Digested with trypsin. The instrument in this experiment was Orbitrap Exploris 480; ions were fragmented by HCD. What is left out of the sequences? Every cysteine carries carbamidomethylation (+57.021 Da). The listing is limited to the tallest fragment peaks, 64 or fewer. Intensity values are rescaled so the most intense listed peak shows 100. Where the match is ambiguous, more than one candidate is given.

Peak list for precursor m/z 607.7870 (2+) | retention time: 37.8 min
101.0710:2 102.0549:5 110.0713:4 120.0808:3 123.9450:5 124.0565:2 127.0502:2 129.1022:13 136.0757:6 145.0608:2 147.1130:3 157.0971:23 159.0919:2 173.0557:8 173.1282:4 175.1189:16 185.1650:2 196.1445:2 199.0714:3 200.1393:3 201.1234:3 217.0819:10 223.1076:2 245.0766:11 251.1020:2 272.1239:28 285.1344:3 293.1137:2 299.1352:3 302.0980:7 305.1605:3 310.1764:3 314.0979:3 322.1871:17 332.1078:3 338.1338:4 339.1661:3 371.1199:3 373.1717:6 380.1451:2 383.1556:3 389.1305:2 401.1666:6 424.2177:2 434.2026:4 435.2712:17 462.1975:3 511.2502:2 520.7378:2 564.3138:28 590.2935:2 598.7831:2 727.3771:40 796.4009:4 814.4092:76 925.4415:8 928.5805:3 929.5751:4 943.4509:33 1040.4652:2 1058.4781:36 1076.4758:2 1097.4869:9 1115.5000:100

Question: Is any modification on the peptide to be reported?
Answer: No modification to report.

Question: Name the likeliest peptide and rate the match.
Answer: VGDESYEIFR (confidence 0.99)

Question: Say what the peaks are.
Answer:
102.0549	E immonium
120.0808	F immonium
129.1022	a2+
136.0757	Y immonium
145.0608	internal-GD-CO
157.0971	b2+
173.0557	internal-GD
175.1189	y1+
199.0714	internal-ES-H2O
217.0819	internal-ES
223.1076	internal-SY-CO
245.0766	internal-DE
251.1020	internal-SY
272.1239	b3+
293.1137	internal-YE
302.0980	internal-GDE
305.1605	y2-NH3+
314.0979	internal-DES-H2O
322.1871	y2+
332.1078	internal-DES
373.1717	a4+
380.1451	internal-ESY
383.1556	b4-H2O+
389.1305	internal-GDES
401.1666	b4+
435.2712	y3+
520.7378	y8-H2O++
564.3138	y4+
598.7831	precursor-H2O++
727.3771	y5+
796.4009	y6-H2O+
814.4092	y6+
925.4415	y7-H2O+
943.4509	y7+
1040.4652	b9+
1058.4781	y8+
1097.4869	y9-H2O+
1115.5000	y9+

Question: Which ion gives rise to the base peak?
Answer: The signal at m/z 1115.5000 corresponds to y9+, namely the last 9 residues (GDESYEIFR), charge 1+.

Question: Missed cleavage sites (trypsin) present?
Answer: No.

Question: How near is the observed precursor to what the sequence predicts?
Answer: -1.7 ppm, based on a calculated m/z of 607.7880.